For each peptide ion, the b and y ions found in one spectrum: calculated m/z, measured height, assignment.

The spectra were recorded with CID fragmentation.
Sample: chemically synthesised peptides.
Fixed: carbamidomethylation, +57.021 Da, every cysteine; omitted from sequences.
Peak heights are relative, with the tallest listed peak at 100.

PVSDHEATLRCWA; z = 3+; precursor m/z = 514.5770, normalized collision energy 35
673.301 ... 100% (y11++); 475.733 ... 63% (b9++); 726.838 ... 36% (b12++); 722.836 ... 32% (y12++); 333.148 ... 27% (b6++); 633.798 ... 27% (b11++);
806.398 ... 24% (y6); 368.667 ... 19% (b7++); 877.435 ... 19% (y7); 592.266 ... 16% (y4); 536.246 ... 12% (b5); 705.350 ... 12% (y5);
572.272 ... 10% (y9++); 268.627 ... 9% (b5++); 665.289 ... 9% (b6); 197.128 ... 8% (b2); 553.783 ... 8% (b10++); 399.187 ... 7% (b4);
419.190 ... 7% (b8++); 436.165 ... 7% (y3); 503.742 ... 7% (y8++); 629.785 ... 7% (y10++); 736.326 ... 7% (b7); 1006.477 ... 5% (y8);
403.703 ... 4% (y6++); 276.134 ... 3% (y2); 439.221 ... 3% (y7++); 284.160 ... 2% (b3); 353.179 ... 1% (y5++); 837.374 ... 1% (b8)

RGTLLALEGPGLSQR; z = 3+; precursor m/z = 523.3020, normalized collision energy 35
657.368 ... 100% (y6); 706.399 ... 27% (y14++); 456.269 ... 19% (b9++); 428.262 ... 18% (b4); 714.389 ... 14% (y7); 589.848 ... 13% (b12++);
329.188 ... 12% (y6++); 503.294 ... 12% (y4); 504.795 ... 12% (b10++); 633.364 ... 11% (b13++); 357.698 ... 10% (y7++); 390.210 ... 10% (y3);
612.383 ... 10% (b6); 363.237 ... 9% (b7++); 697.394 ... 8% (b14++); 478.762 ... 5% (y9++); 854.509 ... 5% (b8); 911.531 ... 5% (b9);
306.695 ... 4% (b6++); 514.280 ... 4% (y10++); 541.346 ... 4% (b5); 175.119 ... 3% (y1); 303.178 ... 3% (y2); 422.220 ... 3% (y8++);
725.467 ... 3% (b7); 315.178 ... 2% (b3); 843.432 ... 2% (y8); 533.306 ... 1% (b11++); 627.364 ... 1% (y12++)

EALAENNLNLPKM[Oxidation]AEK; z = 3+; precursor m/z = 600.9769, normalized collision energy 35
708.861 ... 100% (y12++); 644.340 ... 74% (y11++); 744.380 ... 54% (y13++); 800.922 ... 16% (y14++); 530.297 ... 5% (y9++); 587.318 ... 5% (y10++);
201.087 ... 4% (b2); 416.733 ... 4% (y7++); 314.171 ... 3% (b3); 473.755 ... 3% (y8++); 360.191 ... 2% (y6++); 727.869 ... 1% (b13++)

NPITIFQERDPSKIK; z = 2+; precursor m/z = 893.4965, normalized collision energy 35
1214.616 ... 100% (b10); 572.377 ... 41% (y5); 820.444 ... 27% (b14++); 426.235 ... 13% (b4); 763.902 ... 11% (b13++); 836.475 ... 11% (y14++);
1100.606 ... 10% (y9); 1247.674 ... 10% (y10); 843.505 ... 8% (y7); 1461.806 ... 6% (y12); 972.547 ... 5% (y8); 731.407 ... 4% (y12++);
814.446 ... 4% (b7); 943.488 ... 4% (b8); 1099.589 ... 4% (b9); 1398.701 ... 4% (b12); 325.187 ... 2% (b3); 475.324 ... 2% (y4);
539.319 ... 2% (b5); 686.387 ... 2% (b6); 687.404 ... 2% (y6); 699.854 ... 2% (b12++); 1360.758 ... 2% (y11); 1526.796 ... 2% (b13);
607.812 ... 1% (b10++); 1311.669 ... 1% (b11)